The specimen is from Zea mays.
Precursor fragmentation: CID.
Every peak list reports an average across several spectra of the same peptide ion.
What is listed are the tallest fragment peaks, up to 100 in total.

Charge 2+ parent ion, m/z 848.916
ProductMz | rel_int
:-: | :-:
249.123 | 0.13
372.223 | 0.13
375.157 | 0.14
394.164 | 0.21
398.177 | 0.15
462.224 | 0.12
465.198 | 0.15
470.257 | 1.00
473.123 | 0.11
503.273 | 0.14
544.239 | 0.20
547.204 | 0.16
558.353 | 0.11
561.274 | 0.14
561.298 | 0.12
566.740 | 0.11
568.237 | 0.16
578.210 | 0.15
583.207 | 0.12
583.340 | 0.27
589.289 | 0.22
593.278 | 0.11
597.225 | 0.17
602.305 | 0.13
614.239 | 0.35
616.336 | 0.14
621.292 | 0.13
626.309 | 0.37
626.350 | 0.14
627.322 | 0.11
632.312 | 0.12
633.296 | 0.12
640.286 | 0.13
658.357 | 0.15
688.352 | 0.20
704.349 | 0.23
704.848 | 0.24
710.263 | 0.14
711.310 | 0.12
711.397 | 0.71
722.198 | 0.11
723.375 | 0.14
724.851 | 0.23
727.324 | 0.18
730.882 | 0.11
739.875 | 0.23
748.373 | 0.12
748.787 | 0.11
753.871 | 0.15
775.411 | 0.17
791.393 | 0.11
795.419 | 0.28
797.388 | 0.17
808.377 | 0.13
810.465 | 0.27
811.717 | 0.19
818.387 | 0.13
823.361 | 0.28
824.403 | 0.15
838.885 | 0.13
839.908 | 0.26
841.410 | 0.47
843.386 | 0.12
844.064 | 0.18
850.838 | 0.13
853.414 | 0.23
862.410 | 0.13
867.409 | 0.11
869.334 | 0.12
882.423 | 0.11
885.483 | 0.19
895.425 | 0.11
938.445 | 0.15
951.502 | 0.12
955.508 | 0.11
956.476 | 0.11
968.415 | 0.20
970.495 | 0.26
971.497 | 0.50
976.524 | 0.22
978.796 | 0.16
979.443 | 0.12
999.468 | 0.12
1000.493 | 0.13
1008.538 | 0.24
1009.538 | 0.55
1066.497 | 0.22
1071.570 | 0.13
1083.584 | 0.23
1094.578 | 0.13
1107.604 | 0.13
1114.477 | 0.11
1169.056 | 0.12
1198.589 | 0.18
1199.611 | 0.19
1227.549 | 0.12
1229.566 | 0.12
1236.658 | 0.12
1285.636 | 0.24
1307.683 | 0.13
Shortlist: {"FTYSDLC[+57.0215]VQIPEPK": "almost certain, 99%"}
Elemental formula: C77H117N17O24S | Bonds covered: 8 of 13
Peak annotations:
470.257,y4
711.397,y6
614.239,b5
583.340,y5
810.465,y7
970.495,y8
839.908,prec-H2O^2
1285.636,y11
724.851,y12^2
1083.584,y9
968.415,b8-H2O
727.324,b6
249.123,b2
869.334,b7-H2O
1114.477,b9